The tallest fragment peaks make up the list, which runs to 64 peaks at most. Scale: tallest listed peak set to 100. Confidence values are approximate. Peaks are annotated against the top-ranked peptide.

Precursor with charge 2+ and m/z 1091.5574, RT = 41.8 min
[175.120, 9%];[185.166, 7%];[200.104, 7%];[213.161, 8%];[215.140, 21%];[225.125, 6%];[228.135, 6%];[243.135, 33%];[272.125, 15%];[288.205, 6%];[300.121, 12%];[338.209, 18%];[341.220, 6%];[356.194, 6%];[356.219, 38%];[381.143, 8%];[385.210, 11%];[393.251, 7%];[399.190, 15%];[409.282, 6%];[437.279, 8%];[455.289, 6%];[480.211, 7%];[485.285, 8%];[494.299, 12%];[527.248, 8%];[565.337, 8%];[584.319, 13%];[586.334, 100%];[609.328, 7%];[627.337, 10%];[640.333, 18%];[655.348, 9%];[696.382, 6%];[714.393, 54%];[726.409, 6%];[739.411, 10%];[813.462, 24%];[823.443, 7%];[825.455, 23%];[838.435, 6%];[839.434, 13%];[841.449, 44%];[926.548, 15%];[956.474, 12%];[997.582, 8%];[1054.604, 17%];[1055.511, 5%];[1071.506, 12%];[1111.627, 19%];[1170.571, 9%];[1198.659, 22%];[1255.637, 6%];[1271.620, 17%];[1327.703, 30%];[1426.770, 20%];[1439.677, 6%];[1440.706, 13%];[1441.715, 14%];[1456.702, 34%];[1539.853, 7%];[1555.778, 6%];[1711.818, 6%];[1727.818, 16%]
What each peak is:
| m/z | ion |
|---|---|
| 215.140 | a2 |
| 225.125 | b2-H2O |
| 243.135 | b2 |
| 272.125 | internal VGD |
| 338.209 | b3-H2O |
| 356.219 | b3 |
| 385.210 | internal LVGD |
| 393.251 | y3 |
| 437.279 | b4-H2O |
| 455.289 | b4 |
| 494.299 | y4 |
| 565.337 | y5 |
| 609.328 | b6-H2O |
| 627.337 | b6 |
| 726.409 | b7 |
| 823.443 | y7-H2O |
| 841.449 | y7 |
| 956.474 | y8 |
| 1071.506 | y9 |
| 1170.571 | y10 |
| 1271.620 | y11 |
| 1439.677 | y13-NH3 |
| 1456.702 | y13 |
| 1555.778 | y14 |
| 1727.818 | y16 |
Peptide call: EILVGDVGQTVDDP[Oxidation]YATFVK (confidence 0.75)

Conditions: Source species: Homo sapiens. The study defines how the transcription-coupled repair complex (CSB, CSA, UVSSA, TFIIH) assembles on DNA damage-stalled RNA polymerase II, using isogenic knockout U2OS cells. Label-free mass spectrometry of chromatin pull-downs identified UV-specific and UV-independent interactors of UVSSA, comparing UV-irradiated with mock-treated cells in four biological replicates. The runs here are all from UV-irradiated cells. Recorded for this sample: strain: U2OS Flp-In/T-REx; material: cells, chromatin-enriched fraction; treatment: UV-C irradiation; dose: 20 J/m2; time: 1 h after UV; medium: DMEM with 10% fetal bovine serum. The protein sample was treated with trypsin for digestion. Fragmentation: HCD; instrument: Q Exactive.